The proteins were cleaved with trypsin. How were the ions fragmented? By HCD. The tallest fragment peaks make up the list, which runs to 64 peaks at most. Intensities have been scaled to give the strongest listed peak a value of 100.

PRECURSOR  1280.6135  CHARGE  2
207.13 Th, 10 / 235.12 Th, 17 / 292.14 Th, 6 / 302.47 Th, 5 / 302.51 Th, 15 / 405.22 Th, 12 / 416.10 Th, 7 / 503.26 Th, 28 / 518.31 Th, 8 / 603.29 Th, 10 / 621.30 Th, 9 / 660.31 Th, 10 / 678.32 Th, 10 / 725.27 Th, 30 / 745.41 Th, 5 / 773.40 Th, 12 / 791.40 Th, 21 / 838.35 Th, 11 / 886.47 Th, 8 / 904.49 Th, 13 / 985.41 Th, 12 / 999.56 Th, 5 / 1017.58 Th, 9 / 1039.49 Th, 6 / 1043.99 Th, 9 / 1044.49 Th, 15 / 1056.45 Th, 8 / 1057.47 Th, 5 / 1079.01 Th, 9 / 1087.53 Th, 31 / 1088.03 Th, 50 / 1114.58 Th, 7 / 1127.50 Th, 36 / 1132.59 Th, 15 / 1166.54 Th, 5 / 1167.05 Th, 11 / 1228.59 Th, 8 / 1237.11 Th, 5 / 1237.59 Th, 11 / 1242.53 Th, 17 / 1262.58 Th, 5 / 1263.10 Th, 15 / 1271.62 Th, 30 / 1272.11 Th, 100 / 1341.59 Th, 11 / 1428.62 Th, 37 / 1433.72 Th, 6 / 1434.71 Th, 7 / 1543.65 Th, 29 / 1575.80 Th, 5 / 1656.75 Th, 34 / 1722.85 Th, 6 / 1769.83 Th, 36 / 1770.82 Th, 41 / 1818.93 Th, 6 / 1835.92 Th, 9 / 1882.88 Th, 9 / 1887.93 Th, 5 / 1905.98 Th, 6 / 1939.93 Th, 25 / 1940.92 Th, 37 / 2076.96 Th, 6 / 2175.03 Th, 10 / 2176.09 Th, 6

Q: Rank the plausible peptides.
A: EVGTPHGIILDSVDAAFIC[+119.0041]PGSSR [90%]

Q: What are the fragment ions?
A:
503.26: y5+
725.27: y6+
838.35: y7+
985.41: y8+
1056.45: y9+
1127.50: y10+
1242.53: y11+
1341.59: y12+
1428.62: y13+
1543.65: y14+
1656.75: y15+
1769.83: y16+
1882.88: y17+
1939.93: y18+
2076.96: y19+
1087.53: y20++
1166.54: y22++
621.30: b6+
678.32: b7+
791.40: b8+
904.49: b9+
1017.58: b10+
1132.59: b11+
1433.72: b14+
1575.80: b16+
1722.85: b17+
1079.01: y20-NH3++
603.29: b6-H2O+
660.31: b7-H2O+
773.40: b8-H2O+
886.47: b9-H2O+
999.56: b10-H2O+
1114.58: b11-H2O+
1271.62: precursor-H2O++
1272.11: precursor-NH3++
207.13: internal-PH-CO
235.12: internal-PH
292.14: internal-PHG
405.22: internal-PHGI
518.31: internal-PHGII
1088.03: y20++ isotope
1167.05: y22++ isotope

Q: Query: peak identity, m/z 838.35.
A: The ion observed at m/z 838.35 is y7+. It represents the last 7 residues (ICPGSSR), charge 1+.

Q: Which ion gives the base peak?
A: The annotation at m/z 1272.11 is precursor-NH3++, which stands for the whole peptide after loss of ammonia.

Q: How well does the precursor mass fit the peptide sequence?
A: The theoretical m/z is 1280.6122, which gives an error of +1.0 ppm.